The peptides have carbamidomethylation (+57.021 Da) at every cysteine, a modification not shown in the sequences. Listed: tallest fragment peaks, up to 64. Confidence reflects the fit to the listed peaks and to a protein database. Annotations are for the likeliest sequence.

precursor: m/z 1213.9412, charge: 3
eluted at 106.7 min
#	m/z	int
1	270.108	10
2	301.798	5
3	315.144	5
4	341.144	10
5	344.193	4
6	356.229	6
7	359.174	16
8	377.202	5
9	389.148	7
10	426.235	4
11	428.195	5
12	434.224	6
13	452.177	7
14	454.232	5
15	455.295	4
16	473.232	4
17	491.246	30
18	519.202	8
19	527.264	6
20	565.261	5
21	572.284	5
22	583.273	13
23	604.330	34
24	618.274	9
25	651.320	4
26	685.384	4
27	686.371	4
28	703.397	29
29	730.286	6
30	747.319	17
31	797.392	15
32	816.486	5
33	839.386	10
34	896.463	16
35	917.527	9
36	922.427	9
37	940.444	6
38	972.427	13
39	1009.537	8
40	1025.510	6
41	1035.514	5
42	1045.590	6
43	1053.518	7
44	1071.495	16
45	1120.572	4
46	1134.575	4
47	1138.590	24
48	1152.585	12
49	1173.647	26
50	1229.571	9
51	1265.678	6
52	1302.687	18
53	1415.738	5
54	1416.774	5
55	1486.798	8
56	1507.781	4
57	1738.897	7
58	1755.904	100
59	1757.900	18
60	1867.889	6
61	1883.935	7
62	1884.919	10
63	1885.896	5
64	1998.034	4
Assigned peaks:
m/z 377.202: y3
m/z 434.224: y4
m/z 491.246: y5
m/z 604.330: y6
m/z 703.397: y7
m/z 816.486: y8
m/z 917.527: y9
m/z 1045.590: y10
m/z 1173.647: y12
m/z 1302.687: y13
m/z 1486.798: y15
m/z 1755.904: y18
m/z 1998.034: y20
m/z 359.174: b3
m/z 519.202: b4
m/z 618.274: b5
m/z 747.319: b6
m/z 972.427: b9
m/z 1071.495: b10
m/z 1229.571: b12
m/z 473.232: y5-H2O
m/z 685.384: y7-H2O
m/z 686.371: y7-NH3
m/z 1738.897: y18-NH3
m/z 730.286: b6-NH3
m/z 1867.889: b17-NH3
m/z 270.108: int. PGD
m/z 315.144: int. WQ
m/z 341.144: int. PGDA
m/z 344.193: int. GGKT
m/z 356.229: int. LGGK
m/z 389.148: int. CVE
m/z 454.232: int. PGDAL
m/z 583.273: int. PGDALE
ID: NMLCVEPGAVGTWQVLEPGDALEGAQTIVLGGKTE
Certainty: very strong, 99%
Close rivals: nothing close
Elemental formula: C158H255N41O53S2; Precursor error: +1.6 ppm; Matched intensity: 66%; Bonds covered: 20 of 34; Taxon: Sordaria macrospora

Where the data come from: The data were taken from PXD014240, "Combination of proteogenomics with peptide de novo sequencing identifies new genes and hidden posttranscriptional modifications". The sample was prepared from Sordaria macrospora. Experimental condition: strain: R19027 (wild type); genotype: wild type; genome: PRJNA391581; material: mycelium; time: 7 days; medium: BMM liquid medium; method: trypsin digestion, pH 8. Proteolysis: trypsin.